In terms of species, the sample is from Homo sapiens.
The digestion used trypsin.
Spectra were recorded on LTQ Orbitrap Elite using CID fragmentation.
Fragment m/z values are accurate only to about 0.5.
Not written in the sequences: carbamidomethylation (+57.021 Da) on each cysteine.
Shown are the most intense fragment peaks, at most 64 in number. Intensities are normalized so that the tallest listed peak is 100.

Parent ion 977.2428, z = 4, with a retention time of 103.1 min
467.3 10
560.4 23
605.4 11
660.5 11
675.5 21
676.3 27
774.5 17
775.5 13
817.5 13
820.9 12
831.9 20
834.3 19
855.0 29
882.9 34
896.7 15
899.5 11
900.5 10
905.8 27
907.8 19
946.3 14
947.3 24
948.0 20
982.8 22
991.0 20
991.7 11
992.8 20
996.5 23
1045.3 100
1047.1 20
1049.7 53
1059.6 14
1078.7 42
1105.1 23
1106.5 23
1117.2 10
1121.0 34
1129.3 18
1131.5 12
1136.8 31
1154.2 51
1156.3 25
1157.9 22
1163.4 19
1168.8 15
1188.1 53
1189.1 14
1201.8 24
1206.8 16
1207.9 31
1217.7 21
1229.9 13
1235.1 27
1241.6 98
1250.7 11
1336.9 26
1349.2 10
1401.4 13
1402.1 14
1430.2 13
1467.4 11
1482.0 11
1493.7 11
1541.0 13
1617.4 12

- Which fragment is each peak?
  560.4 → y5
675.5 → y6 +D
774.5 → y7 +V
1049.7 → y9 +QF
1106.5 → y10 +G
855.0 → y15²⁺
1047.1 → y19²⁺
1121.0 → y20²⁺ +F
1156.3 → y21²⁺ +A
1349.2 → y24²⁺ +KEE
907.8 → b17²⁺
992.8 → b19²⁺ +LG
1493.7 → b28²⁺
1045.3 → b29³⁺ +F
1154.2 → b32³⁺ +VDL
1188.1 → b33³⁺ +T
1206.8 → b34³⁺ +G

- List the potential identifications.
  1. NAAENGAIQNLIKEEAFLGITDEKTEGQFVDLTGNR 0.99

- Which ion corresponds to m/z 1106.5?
  Ion: y10. m/z: 1106.5. Corresponds to the last 10 residues (GQFVDLTGNR), charge 1+.

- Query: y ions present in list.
  y5, y6, y7, y9, y10, y15, y19, y20, y21 and y24.

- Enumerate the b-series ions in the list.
  b17, b19, b28, b29, b32, b33 and b34.